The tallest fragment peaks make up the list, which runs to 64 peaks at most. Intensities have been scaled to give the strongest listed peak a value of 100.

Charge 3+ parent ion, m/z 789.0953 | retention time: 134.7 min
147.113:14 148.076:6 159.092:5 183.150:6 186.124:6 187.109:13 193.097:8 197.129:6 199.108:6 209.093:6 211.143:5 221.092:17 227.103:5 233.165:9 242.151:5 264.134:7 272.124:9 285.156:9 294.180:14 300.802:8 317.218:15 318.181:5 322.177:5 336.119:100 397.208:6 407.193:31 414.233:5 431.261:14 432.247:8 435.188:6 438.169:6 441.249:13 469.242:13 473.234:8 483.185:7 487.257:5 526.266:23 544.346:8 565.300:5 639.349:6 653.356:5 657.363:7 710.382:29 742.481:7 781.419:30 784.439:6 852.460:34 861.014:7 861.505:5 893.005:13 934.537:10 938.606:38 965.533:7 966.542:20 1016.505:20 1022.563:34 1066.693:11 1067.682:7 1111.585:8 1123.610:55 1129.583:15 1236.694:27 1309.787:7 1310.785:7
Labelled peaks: 1123.610: y11 | 1022.563: y10 | 852.460: y8 | 781.419: y7 | 710.382: y6 | 1236.694: y12 | 526.266: b5-18 | 1016.505: b10 | 1129.583: b11 | 147.113: y1 | 469.242: b4-18 | 285.156: int. GNI | 1111.585: b11-18 | 657.363: b6 | 965.533: y9 | 397.208: y3 | 199.108: y3(2+) | 183.150: int. PL-28 | 639.349: b6-18 | 209.093: b2-18 | 487.257: b4 | 322.177: b3-18 | 242.151: int. GLA | 318.181: y5-18(2+) | 227.103: b2 | 653.356: y5 | 211.143: int. PL | 565.300: y4-17
Peptide call: EPLFGISTGNIITGLAAGAK(cam)SYK (0.70)

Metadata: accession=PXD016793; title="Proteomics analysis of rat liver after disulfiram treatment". Taxon: Rattus norvegicus. Recorded for this sample: strain: Sprague-Dawley; material: liver; treatment: none (standard diet alone); dose: 0 mg/kg body weight; medium: standard diet; time: 12 weeks. Proteins were proteolysed with trypsin. Data were collected with HCD fragmentation on Q Exactive.